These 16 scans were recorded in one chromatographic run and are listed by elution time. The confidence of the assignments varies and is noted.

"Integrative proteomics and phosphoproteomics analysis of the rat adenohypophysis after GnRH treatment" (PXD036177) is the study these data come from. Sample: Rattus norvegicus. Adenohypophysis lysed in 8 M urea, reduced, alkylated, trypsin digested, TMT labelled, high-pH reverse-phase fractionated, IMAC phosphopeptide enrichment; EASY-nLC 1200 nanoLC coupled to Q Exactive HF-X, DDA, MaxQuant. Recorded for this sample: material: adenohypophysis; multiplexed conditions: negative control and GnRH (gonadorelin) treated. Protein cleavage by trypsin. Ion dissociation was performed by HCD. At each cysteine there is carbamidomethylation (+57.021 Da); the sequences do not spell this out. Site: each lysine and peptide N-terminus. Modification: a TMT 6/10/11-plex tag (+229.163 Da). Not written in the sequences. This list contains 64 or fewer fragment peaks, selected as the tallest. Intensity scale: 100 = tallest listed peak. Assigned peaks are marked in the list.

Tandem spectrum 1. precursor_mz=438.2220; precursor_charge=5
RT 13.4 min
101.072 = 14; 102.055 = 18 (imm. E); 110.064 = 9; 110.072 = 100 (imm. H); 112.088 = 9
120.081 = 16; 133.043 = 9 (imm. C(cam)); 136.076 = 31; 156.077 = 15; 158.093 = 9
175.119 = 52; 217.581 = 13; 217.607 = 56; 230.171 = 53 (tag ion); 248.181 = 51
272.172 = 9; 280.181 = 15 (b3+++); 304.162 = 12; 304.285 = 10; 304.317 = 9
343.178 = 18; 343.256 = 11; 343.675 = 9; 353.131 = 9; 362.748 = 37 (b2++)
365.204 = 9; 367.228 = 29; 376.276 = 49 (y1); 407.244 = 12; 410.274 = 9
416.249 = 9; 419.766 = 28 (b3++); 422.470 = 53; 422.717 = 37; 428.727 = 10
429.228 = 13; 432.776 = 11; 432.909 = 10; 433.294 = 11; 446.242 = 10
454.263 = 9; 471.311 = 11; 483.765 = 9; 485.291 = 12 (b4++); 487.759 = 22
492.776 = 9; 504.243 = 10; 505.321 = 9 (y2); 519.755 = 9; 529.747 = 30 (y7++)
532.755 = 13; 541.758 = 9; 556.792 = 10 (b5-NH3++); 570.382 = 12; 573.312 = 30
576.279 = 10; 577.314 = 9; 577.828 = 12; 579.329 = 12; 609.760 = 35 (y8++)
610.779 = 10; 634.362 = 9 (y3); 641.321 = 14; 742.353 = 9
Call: KHNMCGDTEEEK, carrying a sodium ion in place of a proton (+21.982 Da) at an undetermined site
Probability correct: 90%

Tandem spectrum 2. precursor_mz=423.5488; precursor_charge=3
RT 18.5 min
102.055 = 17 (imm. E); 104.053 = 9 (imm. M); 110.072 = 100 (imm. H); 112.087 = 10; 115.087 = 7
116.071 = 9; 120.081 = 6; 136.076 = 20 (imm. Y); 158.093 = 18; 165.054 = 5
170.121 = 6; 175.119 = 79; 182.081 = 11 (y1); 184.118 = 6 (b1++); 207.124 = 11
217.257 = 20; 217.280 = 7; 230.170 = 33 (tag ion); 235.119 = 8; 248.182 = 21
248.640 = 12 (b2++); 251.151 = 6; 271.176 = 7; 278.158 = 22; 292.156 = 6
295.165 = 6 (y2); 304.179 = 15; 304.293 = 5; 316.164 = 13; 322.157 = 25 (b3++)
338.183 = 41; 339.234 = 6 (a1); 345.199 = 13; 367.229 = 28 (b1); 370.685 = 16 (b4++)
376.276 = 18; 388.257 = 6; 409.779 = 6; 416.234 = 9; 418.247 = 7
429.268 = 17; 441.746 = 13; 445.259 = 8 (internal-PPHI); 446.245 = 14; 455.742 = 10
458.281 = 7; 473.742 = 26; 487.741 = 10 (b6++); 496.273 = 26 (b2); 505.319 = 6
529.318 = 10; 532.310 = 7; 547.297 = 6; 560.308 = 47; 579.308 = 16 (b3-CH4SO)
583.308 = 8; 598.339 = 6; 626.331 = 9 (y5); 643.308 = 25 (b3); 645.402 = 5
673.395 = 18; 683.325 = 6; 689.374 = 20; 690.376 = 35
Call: HEM[Oxidation]PPHIY
Probability correct: 98%

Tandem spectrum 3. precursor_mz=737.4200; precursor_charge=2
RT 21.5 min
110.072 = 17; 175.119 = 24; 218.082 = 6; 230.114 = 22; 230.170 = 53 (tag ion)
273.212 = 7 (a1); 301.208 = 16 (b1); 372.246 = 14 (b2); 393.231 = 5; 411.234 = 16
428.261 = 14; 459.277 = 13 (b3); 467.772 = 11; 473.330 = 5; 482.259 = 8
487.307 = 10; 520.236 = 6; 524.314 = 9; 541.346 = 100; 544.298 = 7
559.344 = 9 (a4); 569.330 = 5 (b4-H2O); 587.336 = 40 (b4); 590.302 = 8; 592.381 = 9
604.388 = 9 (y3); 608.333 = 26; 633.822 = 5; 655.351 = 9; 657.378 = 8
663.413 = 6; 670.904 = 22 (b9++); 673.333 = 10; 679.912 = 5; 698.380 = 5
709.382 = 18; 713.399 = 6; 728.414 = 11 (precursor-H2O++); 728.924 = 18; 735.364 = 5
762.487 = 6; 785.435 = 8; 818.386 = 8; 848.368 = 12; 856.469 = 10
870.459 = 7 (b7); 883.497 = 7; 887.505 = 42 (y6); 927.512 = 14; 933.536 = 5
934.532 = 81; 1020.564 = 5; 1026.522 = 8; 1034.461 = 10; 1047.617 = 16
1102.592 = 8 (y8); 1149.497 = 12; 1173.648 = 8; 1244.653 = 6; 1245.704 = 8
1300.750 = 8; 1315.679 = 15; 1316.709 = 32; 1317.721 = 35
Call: AASQPGELKD
Probability correct: 99%

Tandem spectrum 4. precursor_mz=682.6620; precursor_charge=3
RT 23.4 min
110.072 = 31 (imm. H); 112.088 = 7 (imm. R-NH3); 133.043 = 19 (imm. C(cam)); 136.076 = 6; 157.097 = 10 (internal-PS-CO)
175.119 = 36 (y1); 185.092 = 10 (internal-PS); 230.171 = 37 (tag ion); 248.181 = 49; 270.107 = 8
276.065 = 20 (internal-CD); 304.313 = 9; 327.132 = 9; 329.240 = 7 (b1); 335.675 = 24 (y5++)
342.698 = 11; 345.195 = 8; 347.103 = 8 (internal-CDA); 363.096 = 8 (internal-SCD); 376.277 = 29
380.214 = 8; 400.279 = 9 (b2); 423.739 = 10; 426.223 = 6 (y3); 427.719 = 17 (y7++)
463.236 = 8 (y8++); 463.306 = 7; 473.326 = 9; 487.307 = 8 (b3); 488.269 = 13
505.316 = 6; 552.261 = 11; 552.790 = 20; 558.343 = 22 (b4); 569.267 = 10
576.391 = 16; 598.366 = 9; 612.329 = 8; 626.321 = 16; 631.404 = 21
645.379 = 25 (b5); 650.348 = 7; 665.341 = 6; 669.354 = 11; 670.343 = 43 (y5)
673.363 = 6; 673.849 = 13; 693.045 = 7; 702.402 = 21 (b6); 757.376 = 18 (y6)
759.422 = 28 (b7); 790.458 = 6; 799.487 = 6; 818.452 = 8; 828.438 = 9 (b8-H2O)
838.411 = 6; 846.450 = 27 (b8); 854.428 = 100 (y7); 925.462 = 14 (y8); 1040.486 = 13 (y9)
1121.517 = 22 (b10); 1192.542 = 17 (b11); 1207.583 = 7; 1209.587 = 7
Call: VASASGGSCDAPSPFNHR
Probability correct: 99%

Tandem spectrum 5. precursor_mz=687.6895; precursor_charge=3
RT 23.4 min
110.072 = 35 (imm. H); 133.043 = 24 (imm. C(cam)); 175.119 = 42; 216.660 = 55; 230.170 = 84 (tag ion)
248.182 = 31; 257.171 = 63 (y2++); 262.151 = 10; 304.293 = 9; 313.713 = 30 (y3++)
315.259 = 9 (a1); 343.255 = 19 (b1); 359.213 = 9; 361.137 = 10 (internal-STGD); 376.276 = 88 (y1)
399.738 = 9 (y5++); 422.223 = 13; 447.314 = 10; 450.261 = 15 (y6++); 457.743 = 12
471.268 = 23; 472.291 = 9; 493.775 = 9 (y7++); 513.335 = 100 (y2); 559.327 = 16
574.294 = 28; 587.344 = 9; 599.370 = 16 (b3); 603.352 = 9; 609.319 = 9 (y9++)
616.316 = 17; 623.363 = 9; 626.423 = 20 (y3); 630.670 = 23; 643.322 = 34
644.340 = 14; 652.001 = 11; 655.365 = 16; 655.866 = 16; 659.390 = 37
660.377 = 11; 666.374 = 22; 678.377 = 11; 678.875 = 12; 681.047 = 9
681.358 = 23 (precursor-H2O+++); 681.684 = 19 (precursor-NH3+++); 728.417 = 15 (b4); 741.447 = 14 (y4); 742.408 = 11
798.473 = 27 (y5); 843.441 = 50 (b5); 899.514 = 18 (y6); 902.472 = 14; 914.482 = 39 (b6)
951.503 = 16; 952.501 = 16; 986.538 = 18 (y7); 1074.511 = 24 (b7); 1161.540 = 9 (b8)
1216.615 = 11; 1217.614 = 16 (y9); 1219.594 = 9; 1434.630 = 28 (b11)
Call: LQQEDACSTGDIHK picked at isotope +1
Probability correct: 99%

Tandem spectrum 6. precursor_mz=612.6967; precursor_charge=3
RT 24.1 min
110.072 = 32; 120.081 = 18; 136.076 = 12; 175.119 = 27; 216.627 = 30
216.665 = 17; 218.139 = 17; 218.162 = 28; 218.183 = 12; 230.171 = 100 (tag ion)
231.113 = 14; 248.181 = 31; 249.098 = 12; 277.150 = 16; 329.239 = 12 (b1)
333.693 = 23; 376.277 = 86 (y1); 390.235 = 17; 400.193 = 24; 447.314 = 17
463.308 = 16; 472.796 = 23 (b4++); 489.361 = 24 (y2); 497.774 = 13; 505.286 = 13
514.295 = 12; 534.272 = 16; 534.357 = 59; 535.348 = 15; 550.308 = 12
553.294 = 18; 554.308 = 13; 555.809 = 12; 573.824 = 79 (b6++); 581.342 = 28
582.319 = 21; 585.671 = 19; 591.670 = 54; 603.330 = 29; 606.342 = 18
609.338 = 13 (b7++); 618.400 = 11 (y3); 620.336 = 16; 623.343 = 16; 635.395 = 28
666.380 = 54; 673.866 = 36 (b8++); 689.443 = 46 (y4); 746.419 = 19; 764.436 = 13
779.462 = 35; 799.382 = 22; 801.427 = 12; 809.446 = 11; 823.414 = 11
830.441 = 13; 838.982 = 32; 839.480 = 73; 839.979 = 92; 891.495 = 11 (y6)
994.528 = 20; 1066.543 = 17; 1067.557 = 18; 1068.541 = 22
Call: VKEESDAEIK picked at isotope +1
Probability correct: 99%

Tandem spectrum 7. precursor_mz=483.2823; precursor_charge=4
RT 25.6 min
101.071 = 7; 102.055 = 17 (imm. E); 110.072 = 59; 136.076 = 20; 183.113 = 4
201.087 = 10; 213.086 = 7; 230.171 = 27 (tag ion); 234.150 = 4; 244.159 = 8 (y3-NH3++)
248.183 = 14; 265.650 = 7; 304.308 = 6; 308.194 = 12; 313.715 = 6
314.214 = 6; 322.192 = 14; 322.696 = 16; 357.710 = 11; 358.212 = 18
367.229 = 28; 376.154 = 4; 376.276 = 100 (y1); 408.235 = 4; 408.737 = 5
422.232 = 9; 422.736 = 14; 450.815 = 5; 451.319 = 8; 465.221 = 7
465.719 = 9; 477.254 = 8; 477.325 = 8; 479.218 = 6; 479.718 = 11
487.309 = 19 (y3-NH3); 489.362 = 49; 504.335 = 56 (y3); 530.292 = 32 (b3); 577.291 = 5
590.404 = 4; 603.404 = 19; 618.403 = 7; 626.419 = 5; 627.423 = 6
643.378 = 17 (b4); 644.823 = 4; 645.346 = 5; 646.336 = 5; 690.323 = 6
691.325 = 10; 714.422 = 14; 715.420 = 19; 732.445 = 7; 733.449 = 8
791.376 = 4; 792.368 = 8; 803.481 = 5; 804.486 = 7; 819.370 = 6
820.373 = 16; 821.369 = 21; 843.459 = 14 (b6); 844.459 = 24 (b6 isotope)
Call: WGGLEAPATRVGGAK picked at isotope +2
Probability correct: 50%

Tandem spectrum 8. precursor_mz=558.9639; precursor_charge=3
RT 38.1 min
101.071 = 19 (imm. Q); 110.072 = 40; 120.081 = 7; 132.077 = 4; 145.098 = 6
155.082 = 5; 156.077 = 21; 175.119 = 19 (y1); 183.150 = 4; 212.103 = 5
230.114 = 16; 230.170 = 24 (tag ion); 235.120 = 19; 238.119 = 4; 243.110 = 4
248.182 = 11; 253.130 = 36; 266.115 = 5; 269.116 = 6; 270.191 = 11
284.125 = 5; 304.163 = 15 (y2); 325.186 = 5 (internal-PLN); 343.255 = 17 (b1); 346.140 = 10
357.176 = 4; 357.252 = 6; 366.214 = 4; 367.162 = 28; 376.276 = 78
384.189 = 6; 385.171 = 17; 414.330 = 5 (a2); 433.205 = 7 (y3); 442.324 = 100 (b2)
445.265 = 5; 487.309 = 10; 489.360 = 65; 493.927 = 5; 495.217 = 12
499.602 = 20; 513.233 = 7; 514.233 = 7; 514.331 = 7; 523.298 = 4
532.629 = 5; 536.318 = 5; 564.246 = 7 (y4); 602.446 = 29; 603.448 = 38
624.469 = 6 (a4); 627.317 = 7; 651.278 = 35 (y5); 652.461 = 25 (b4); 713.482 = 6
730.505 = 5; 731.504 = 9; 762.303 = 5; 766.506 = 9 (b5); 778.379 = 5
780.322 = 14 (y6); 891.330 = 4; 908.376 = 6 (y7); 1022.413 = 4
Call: LVPLNQESMEER picked at isotope +1
Probability correct: 99%

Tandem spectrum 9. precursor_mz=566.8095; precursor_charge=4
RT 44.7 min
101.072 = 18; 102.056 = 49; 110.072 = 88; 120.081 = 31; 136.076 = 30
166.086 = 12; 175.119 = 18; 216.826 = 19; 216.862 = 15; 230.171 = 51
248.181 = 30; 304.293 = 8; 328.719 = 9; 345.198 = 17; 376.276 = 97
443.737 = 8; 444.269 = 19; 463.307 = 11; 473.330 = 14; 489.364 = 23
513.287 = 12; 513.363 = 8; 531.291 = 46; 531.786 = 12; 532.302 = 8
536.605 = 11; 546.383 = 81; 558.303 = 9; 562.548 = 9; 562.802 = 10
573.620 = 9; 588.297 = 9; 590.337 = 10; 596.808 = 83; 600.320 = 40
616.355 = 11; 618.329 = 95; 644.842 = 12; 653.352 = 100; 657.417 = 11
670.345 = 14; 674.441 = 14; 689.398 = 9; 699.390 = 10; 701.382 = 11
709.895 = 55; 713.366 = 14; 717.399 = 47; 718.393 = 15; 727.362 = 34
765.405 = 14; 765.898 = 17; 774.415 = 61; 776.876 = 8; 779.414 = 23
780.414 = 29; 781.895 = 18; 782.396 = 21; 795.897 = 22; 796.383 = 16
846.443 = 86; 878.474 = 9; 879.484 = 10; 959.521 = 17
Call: no reliable match

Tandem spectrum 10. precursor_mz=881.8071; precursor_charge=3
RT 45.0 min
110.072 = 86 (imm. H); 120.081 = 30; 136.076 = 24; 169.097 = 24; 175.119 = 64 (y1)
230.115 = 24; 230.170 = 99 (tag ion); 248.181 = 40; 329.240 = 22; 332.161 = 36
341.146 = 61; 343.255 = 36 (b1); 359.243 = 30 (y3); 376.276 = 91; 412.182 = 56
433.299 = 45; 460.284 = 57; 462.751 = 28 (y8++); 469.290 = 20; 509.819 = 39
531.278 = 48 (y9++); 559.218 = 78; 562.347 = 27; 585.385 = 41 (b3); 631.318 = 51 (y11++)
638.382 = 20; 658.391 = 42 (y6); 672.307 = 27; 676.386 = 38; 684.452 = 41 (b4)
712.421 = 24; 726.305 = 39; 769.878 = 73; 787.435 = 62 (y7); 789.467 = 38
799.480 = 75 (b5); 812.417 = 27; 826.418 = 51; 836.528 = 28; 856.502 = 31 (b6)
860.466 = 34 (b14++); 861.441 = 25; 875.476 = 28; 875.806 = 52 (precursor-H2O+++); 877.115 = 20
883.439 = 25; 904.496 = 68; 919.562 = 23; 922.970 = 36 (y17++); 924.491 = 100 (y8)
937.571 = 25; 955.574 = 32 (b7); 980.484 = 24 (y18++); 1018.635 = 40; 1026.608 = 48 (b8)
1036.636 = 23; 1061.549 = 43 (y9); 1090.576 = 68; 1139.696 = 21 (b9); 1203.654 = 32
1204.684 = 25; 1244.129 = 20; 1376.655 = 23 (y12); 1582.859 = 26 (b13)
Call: LLEVN[Deamidated]GVALQDAEHHEAVEALR
Probability correct: 99%

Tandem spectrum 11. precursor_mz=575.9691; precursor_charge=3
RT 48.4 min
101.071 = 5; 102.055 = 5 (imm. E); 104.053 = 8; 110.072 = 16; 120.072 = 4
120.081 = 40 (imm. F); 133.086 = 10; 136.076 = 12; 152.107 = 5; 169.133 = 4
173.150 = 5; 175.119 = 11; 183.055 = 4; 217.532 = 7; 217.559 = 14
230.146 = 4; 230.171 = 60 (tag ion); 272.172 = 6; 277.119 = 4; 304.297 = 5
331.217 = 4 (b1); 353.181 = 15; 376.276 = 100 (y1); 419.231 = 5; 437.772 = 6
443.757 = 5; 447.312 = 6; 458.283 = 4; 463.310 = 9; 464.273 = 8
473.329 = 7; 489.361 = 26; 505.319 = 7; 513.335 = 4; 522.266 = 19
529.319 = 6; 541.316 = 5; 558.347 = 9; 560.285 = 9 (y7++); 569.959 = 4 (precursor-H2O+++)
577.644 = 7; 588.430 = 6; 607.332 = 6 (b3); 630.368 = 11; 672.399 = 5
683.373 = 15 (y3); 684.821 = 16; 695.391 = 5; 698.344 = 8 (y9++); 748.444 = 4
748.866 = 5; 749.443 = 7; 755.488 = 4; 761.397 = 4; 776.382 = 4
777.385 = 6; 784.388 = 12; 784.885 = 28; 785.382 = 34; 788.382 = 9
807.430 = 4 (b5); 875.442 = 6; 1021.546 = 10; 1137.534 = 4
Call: TFESLVDFCK, carrying a sodium ion in place of a proton (+21.982 Da) at an undetermined site
Probability correct: 90%

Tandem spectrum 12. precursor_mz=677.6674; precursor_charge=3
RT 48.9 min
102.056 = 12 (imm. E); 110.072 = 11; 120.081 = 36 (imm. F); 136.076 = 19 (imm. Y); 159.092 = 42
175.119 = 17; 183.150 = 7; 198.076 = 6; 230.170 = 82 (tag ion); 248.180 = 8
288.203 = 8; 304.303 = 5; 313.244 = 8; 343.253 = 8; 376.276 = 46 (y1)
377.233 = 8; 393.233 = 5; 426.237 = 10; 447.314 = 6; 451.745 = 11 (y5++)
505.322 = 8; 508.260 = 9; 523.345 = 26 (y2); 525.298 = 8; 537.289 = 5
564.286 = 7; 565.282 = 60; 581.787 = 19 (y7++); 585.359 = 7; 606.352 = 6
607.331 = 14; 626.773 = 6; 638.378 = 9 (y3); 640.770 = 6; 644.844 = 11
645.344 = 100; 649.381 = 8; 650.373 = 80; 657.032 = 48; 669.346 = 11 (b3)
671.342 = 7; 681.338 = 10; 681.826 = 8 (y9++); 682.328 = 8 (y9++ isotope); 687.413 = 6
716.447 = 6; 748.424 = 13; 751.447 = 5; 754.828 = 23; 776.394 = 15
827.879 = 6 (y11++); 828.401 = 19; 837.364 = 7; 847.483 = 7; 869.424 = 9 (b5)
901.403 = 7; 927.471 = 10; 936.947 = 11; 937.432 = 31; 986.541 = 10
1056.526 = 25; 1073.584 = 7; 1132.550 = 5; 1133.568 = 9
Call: FYEAEMEELDFK, carrying a sodium ion in place of a proton (+21.982 Da) at an undetermined site
Probability correct: 90%

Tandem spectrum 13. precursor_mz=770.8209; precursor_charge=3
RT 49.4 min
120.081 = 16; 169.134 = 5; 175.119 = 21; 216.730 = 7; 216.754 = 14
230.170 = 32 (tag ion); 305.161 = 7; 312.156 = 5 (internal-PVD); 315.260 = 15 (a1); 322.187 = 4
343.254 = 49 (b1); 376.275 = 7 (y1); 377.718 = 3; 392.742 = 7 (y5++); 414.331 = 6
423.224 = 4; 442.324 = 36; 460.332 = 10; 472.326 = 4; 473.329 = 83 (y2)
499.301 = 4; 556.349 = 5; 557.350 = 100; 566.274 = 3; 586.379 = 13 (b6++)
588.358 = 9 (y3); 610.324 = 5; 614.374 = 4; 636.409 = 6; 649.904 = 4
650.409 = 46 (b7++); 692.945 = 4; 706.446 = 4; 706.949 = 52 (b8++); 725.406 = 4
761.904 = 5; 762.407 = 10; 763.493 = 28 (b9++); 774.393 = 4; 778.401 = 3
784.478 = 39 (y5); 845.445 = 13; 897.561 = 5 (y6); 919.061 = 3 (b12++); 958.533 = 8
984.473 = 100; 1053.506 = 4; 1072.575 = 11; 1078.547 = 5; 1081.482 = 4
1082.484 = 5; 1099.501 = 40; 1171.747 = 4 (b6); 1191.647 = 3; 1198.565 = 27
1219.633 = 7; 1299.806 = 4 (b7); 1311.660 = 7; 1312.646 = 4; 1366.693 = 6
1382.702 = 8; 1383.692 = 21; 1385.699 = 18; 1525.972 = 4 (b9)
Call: LKETLQQLLPVDPK picked at isotope +1
Probability correct: 99%

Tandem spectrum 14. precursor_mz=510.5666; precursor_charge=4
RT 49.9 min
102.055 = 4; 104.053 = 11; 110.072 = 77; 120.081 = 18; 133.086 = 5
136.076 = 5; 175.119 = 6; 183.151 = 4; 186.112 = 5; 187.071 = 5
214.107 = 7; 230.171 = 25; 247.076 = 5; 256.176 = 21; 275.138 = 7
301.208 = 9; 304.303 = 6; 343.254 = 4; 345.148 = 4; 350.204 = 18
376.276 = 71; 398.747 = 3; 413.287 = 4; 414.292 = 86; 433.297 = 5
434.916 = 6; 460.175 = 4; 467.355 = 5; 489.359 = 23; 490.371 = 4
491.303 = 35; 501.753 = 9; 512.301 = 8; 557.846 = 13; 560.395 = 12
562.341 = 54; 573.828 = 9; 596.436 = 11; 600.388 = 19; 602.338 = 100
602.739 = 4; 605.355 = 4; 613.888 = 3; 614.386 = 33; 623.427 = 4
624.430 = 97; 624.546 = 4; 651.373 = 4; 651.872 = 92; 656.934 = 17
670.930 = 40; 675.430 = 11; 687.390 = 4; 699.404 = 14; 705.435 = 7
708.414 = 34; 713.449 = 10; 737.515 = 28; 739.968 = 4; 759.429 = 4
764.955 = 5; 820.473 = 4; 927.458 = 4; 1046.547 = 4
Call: unassigned

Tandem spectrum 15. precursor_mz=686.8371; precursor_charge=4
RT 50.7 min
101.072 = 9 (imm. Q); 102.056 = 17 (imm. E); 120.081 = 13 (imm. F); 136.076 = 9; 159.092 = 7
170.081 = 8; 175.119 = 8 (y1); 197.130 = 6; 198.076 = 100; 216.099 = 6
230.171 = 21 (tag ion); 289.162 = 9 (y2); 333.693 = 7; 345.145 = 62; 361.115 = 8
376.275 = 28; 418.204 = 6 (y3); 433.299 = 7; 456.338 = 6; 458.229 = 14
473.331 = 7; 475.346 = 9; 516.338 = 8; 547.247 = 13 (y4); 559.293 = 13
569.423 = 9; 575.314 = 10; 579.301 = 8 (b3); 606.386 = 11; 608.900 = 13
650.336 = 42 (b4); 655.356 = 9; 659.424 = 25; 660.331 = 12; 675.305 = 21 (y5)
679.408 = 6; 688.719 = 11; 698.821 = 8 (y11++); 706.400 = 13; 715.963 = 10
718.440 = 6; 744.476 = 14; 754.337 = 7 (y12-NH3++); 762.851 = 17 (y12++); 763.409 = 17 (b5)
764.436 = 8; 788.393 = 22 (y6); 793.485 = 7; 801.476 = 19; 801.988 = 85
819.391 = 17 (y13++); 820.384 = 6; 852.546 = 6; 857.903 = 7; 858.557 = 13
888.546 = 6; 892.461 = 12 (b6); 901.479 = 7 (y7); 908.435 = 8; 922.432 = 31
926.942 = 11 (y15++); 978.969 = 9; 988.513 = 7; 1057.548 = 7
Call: DFSALESQLQDTQELLQEENR plus a sodium ion in place of a proton (+21.982 Da), site not determined
Probability correct: 90%

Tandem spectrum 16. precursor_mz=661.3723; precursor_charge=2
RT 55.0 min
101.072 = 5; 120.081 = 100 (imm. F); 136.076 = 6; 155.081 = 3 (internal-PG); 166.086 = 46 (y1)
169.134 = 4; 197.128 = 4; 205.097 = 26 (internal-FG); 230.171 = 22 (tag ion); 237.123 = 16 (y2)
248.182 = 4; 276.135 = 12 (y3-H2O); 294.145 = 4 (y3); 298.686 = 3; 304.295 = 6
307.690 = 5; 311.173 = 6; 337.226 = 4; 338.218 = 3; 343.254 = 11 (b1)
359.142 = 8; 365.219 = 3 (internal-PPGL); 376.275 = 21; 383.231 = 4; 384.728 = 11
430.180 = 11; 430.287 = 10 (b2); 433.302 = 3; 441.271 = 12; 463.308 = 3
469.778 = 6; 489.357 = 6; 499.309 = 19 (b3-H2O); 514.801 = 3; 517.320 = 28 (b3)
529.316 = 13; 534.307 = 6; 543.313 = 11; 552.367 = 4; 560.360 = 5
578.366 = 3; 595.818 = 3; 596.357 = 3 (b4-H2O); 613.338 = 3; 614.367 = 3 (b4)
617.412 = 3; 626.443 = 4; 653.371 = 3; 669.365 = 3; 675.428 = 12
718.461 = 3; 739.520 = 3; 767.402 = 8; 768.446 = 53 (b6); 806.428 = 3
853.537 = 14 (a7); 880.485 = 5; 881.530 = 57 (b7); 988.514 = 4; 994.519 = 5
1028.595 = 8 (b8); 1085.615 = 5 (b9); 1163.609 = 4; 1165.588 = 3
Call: LSSPPGLFGAF
Probability correct: 99%